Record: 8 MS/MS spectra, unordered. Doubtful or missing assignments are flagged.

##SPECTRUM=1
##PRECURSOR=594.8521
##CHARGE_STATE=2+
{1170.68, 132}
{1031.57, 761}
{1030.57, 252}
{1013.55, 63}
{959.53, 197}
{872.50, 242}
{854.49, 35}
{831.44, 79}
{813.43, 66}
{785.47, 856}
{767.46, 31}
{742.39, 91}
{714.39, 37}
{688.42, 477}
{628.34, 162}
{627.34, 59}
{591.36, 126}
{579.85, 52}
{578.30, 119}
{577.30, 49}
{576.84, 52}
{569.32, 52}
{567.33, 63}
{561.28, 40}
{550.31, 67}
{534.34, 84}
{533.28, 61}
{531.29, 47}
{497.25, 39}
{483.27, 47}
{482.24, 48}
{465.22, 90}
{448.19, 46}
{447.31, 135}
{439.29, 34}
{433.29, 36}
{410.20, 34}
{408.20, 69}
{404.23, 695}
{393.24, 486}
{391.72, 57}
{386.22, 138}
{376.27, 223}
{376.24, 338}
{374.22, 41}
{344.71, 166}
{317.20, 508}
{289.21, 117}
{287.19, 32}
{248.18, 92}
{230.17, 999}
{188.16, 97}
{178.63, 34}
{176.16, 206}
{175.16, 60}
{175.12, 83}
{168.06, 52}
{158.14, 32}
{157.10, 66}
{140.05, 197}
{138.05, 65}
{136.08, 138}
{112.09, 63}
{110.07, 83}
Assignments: intact tag 230.17; y(6) 785.47; b(2) 404.23; b(1) 317.20; y(6)^2 393.24; y(5) 688.42; a(2) 376.24; y(7) 872.50; y(1) 376.27; y(5)^2 344.71; b(2)-H2O 386.22; y(2) 447.31; y(4) 591.36; a(1) 289.21; b(6) 742.39; y(3) 534.34; b(7) 813.43; b(3)-H2O 483.27; a(6) 714.39; y(7)-H2O 854.49; internal PPGSA 410.20; y(6)-H2O 767.46
Best hit: (tmt)-SSPPGSAK(tmt)
Probability correct: 0.99
Could also be: n/a
Modifications: a TMT 6/10/11-plex tag on the N-terminus and a TMT 6/10/11-plex tag on K8 | Mass error: -1.6 ppm | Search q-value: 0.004

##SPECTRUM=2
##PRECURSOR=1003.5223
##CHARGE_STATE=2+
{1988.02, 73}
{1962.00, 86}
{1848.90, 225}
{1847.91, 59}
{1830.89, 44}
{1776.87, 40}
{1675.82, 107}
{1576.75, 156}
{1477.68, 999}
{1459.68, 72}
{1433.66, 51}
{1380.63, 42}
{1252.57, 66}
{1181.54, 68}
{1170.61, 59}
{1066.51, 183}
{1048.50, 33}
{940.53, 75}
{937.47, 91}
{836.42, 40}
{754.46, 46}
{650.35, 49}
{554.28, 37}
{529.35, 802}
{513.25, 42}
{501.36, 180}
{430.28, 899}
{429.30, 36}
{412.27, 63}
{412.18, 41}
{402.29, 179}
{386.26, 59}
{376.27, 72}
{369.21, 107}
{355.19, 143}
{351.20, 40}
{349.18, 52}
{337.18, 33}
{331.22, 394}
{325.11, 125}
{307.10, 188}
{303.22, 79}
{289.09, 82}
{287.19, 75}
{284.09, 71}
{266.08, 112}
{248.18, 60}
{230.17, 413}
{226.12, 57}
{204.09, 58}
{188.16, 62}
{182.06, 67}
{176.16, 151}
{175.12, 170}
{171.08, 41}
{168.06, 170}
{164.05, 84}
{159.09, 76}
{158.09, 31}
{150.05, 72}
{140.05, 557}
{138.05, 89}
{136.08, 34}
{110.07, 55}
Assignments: y(13) 1477.68; b(2) 430.28; b(3) 529.35; intact tag 230.17; b(1) 331.22; y(9) 1066.51; a(3) 501.36; a(2) 402.29; y(1) 175.12; y(14) 1576.75; y(15) 1675.82; y(8) 937.47; a(1) 303.22; W immonium 159.09; b(7) 940.53; y(13)-H2O 1459.68; y(10) 1181.54; y(11) 1252.57; b(2)-H2O 412.27; b(9) 1170.61; internal PQ 226.12; y(3) 349.18; y(6) 650.35; b(5) 754.46; y(12) 1380.63; internal PQAD 412.18; y(7) 836.42; y(9)-H2O 1048.50; y(1)-NH3 158.09
Best hit: (tmt)-TVVPQADETWTTVSSR
Probability correct: 0.99
Could also be: n/a
Modifications: a TMT 6/10/11-plex tag on the N-terminus | Mass error: -0.9 ppm | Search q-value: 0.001

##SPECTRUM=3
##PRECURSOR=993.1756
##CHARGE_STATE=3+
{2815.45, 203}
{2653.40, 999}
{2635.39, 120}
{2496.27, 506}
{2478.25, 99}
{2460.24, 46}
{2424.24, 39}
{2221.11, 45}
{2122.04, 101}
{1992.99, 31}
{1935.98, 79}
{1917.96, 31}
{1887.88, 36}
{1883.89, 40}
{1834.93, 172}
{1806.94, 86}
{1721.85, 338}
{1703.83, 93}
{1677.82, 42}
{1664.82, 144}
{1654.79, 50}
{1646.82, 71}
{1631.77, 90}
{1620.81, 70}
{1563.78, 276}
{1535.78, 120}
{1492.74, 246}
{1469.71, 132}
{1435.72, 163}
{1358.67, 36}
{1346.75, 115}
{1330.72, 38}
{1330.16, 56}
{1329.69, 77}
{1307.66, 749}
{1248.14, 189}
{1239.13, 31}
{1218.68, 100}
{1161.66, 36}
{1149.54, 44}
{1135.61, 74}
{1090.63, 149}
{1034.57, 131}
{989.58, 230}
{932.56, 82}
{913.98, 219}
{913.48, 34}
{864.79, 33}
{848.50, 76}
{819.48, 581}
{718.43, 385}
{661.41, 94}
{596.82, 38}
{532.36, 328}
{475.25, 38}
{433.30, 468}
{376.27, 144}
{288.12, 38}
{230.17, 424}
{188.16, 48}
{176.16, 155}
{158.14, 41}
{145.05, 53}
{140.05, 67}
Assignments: y(6) 819.48; y(2) 433.30; intact tag 230.17; y(5) 718.43; y(3) 532.36; y(8) 989.58; y(9) 1090.63; y(1) 376.27; y(12) 1346.75; y(11) 1218.68; y(4) 661.41; y(7) 932.56; internal GET 288.12; b(19) 1887.88; y(10) 1161.66
Best hit: (tmt)-AP(ox)GNVGATGAMGETGDQGATGITGEVGK(tmt)
Probability correct: 0.85
Could also be: n/a
Modifications: a TMT 6/10/11-plex tag on the N-terminus, oxidation on P2 and a TMT 6/10/11-plex tag on K28 | Mass error: +6.2 ppm

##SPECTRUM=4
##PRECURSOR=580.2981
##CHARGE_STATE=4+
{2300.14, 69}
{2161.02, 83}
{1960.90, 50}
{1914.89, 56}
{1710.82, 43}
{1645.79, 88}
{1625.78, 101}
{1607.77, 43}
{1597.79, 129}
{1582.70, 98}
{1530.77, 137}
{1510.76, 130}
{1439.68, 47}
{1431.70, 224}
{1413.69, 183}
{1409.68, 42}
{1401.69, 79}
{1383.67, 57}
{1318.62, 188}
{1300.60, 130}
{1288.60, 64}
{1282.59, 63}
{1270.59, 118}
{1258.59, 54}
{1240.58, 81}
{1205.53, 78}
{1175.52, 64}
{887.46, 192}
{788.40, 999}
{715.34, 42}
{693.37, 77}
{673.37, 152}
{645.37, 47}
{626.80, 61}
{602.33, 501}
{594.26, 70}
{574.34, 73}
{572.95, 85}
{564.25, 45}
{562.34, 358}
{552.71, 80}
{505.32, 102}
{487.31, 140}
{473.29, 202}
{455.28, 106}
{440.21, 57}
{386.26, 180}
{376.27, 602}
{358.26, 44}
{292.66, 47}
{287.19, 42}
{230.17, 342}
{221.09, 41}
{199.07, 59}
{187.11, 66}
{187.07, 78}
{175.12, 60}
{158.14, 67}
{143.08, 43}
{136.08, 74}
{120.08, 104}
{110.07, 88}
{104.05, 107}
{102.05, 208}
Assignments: -
Best hit: no peptide assigned

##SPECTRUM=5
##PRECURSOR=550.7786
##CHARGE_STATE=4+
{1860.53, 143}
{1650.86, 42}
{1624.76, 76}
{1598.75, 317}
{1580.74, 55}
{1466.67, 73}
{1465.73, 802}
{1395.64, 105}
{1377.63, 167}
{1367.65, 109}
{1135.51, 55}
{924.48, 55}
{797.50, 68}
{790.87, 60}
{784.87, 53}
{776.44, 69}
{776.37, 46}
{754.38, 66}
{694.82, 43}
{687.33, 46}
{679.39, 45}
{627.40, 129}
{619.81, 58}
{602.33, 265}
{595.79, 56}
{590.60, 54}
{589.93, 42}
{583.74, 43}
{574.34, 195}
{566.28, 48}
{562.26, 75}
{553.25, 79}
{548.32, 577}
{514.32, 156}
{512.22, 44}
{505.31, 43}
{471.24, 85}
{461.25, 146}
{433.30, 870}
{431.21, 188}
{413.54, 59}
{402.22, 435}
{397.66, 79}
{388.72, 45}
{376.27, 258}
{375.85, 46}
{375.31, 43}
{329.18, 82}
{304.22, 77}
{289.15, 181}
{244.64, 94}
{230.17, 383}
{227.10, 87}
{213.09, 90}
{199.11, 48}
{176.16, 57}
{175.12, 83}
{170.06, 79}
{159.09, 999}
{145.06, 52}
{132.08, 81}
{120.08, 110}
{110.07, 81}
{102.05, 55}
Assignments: W immonium 159.09; y(2) 433.30; y(3) 548.32; b(2) 402.22; intact tag 230.17; y(12) 1598.75; b(4) 602.33; y(1) 376.27; a(4) 574.34; a(3) 461.25; a(11) 1367.65; b(11) 1395.64; internal PE 227.10; b(3)-H2O 471.24; y(12)-H2O^2 790.87; y(12)-H2O 1580.74; E immonium 102.05; internal PE-CO 199.11
Best hit: (tmt)-GDSLPELSSIEAWDGK(tmt) + a potassium ion in place of a proton (+37.956 Da) (site open)
Probability correct: 0.40
Could also be: n/a

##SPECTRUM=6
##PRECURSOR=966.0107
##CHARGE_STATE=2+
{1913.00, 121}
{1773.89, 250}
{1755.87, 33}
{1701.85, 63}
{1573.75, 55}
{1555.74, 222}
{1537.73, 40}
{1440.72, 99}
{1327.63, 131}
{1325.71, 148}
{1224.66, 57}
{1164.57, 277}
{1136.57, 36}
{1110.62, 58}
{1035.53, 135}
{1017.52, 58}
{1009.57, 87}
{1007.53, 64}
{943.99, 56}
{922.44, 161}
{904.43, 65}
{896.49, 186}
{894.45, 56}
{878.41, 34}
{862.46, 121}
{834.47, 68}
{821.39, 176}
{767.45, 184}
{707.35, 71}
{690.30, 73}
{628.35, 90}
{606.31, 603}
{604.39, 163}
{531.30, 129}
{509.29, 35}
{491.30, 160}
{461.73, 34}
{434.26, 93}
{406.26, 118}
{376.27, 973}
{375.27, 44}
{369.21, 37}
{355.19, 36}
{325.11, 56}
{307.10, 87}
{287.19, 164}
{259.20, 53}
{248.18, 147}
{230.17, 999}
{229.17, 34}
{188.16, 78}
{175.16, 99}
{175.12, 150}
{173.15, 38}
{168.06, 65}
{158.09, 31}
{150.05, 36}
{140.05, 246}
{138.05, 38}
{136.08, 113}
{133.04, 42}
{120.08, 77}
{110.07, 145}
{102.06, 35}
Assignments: intact tag 230.17; y(1) 376.27; b(4) 606.31; b(9) 1164.57; b(12) 1555.74; y(5) 896.49; y(4) 767.45; b(6) 821.39; b(1) 287.19; y(3) 604.39; b(7) 922.44; y(2) 491.30; y(9) 1325.71; b(8) 1035.53; b(10) 1327.63; a(2) 406.26; Y immonium 136.08; b(11) 1440.72; b(2) 434.26; y(6) 1009.57; F immonium 120.08; b(5) 707.35; b(7)-H2O 904.43; a(8) 1007.53; y(7) 1110.62; b(8)-H2O 1017.52; y(8) 1224.66; a(7) 894.45; a(1) 259.20; b(12)-H2O 1537.73; a(9) 1136.57; E immonium 102.06
Best hit: (tmt)-GFGDTNTIEYLDK(tmt)
Probability correct: 0.99
Could also be: n/a
Modifications: a TMT 6/10/11-plex tag on the N-terminus and a TMT 6/10/11-plex tag on K13 | Mass error: -1.1 ppm | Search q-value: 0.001

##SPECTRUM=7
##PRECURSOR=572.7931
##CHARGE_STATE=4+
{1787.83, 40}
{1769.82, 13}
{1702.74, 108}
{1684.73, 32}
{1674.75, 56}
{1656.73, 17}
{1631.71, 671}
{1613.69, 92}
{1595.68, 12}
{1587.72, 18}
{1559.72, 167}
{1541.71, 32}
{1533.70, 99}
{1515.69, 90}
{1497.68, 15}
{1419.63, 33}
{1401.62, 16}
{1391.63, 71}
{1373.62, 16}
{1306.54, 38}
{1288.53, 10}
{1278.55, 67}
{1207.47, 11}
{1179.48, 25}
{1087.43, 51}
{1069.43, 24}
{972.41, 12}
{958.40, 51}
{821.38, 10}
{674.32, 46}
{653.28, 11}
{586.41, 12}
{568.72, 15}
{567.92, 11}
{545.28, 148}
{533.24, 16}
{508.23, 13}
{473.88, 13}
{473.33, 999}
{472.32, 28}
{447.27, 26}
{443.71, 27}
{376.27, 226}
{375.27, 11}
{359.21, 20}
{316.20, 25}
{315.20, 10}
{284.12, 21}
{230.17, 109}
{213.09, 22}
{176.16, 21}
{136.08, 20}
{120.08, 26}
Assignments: -
Best hit: unidentified

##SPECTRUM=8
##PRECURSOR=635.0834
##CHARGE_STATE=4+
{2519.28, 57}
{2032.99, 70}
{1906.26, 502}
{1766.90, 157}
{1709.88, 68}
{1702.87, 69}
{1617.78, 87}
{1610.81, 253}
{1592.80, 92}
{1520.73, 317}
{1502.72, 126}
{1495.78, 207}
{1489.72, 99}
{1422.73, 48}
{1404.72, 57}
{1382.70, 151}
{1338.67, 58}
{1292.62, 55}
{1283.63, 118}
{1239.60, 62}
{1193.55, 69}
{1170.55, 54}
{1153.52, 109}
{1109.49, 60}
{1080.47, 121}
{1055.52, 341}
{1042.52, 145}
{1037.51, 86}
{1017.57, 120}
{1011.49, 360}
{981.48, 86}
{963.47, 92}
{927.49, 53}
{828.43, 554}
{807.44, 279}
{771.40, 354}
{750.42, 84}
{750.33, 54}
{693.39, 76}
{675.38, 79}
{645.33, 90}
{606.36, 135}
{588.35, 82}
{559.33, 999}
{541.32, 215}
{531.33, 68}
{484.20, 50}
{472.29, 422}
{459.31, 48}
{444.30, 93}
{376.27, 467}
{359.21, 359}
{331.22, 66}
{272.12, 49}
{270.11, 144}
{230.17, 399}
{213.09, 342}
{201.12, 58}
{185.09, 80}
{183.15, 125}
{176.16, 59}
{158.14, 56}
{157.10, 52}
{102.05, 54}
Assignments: b(3) 559.33; b(6) 828.43; y(1) 376.27; b(2) 472.29; intact tag 230.17; b(1) 359.21; b(5) 771.40; internal PD 213.09; b(12) 1520.73; y(6) 807.44; y(13) 1610.81; b(3)-H2O 541.32; y(12) 1495.78; y(15) 1766.90; y(11) 1382.70; b(8) 1042.52; internal PDG 270.11; y(3) 606.36; b(12)-H2O 1502.72; y(8) 1017.57; y(10) 1283.63; y(9)-NH3 1153.52; a(2) 444.30; y(13)-H2O 1592.80; b(13) 1617.78; y(17)-NH3^2 981.48; y(5) 750.42; y(3)-H2O 588.35; internal SP 185.09; y(4)-H2O 675.38; y(4) 693.39; a(3) 531.33; y(14) 1709.88; a(1) 331.22; internal IS 201.12; E immonium 102.05; y(9) 1170.55; b(7) 927.49; internal GV 157.10; internal PDGVD 484.20; internal DGV 272.12; y(2)-H2O 459.31
Best hit: (tmt)-EISPDGVDLVLDPLGGSETK(tmt) + a potassium ion in place of a proton (+37.956 Da) (site open)
Probability correct: 0.90
Could also be: n/a

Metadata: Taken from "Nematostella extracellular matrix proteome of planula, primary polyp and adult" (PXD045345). The sample material stems from Nematostella vectensis. Digestion of the proteins employed trypsin. The mass spectrometer was Q Exactive.